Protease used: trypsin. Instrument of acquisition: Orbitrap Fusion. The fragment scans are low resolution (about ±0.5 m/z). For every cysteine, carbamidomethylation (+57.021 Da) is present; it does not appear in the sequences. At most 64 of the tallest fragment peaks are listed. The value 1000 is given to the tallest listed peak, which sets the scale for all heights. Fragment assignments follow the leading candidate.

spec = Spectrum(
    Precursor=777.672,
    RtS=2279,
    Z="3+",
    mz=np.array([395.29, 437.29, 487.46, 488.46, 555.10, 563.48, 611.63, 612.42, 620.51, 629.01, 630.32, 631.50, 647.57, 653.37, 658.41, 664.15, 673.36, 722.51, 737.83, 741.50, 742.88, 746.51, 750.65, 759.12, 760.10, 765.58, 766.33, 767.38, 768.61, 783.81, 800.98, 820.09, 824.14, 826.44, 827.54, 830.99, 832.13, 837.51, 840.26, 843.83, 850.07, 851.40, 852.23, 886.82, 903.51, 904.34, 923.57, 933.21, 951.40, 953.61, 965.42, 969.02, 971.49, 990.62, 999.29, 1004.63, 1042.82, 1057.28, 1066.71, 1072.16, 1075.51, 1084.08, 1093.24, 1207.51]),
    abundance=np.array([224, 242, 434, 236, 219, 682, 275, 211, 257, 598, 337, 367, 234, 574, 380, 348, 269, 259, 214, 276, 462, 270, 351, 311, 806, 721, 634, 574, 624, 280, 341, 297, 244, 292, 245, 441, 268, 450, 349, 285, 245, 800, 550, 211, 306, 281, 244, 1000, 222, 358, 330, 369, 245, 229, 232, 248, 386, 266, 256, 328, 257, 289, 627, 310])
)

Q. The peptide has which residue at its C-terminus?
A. Lysine (K).

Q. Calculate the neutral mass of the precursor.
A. 2329.994 Da, the result of (m/z minus 1.00728) times 3.

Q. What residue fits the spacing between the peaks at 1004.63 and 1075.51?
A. Observed 70.88, residue mass 71.04, matched to alanine (A).

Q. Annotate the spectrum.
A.
395.29 → y3
653.37 → y5
837.51 → y7
965.42 → y8
563.48 → y9²⁺
629.01 → y10²⁺
664.15 → y11²⁺
800.98 → y14²⁺
851.40 → y15²⁺
933.21 → y16²⁺
1072.16 → y18²⁺
630.32 → b5
903.51 → b8
1004.63 → b9
1075.51 → b10
840.26 → b15²⁺
969.02 → b17²⁺
1042.82 → b18²⁺
1093.24 → b19²⁺
830.99 → b15-H2O²⁺
1084.08 → b19-H2O²⁺

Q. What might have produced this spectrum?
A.
* STFMYTGDTAMCQALEEFTK (secure)

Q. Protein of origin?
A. MBL fold metallo-hydrolase (B2M23_08910, A0AAC9W344), residues 142 to 161; number of other genes with the same peptide: 2.

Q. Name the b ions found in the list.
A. b5, b8, b9, b10, b15, b17, b18 and b19.

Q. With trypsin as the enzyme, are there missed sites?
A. Zero.